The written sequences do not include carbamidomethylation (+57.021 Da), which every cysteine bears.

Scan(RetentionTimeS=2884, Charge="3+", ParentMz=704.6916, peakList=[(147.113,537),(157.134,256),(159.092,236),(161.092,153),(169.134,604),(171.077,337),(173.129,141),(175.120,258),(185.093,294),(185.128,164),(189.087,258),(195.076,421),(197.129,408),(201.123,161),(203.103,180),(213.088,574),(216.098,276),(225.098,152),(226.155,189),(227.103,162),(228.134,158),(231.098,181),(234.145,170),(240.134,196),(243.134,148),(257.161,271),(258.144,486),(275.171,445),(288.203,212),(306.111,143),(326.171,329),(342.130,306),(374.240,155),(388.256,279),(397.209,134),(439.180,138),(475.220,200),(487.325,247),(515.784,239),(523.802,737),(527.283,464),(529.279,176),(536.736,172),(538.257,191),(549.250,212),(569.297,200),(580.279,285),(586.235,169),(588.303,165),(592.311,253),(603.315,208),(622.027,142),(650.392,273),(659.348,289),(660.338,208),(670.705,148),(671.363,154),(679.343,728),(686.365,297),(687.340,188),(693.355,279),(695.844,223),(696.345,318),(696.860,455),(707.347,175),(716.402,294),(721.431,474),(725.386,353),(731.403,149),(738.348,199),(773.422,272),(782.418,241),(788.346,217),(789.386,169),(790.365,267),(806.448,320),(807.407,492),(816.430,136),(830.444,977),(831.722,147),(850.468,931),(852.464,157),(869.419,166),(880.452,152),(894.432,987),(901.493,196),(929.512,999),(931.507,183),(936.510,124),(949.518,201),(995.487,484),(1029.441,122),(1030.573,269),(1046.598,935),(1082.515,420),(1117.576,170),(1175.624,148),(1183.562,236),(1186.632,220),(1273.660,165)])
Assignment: KPTEFIGGVTSTSQSW[Dioxidation]VQK
Match confidence: 0.90
PTMs: dioxidation on W16
Elemental formula: C93H146N24O32
Precursor error: -0.2 ppm
Bond coverage: 15 of 18
Neutral mass: 2111.053 Da
Labelled peaks: b9 929.51; y7 894.43; b8 830.44; y5 679.34; y1 147.11; y6 807.41; y2-NH3 258.14; y8 995.49; y2 275.17; y9 1082.52; b6 716.40; b7 773.42; y2-H2O 257.16; b10 1030.57; y6-NH3 790.37; y4 592.31; b10(2+) 515.78; imm W 159.09; y10 1183.56; b5 603.32; internal PTEF 475.22; b2 226.16; y6-H2O 789.39; internal PTEFI 588.30; internal IGG 228.13; y3 374.24

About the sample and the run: The study covers Homo sapiens and Mus musculus. Sample details: strain: hiPSC-derived induced neurons; material: induced neurons; time: 3 weeks; extract: postsynaptic density fraction. The enzyme used for digestion was trypsin. The spectra come from Q Exactive, and fragmentation was by HCD.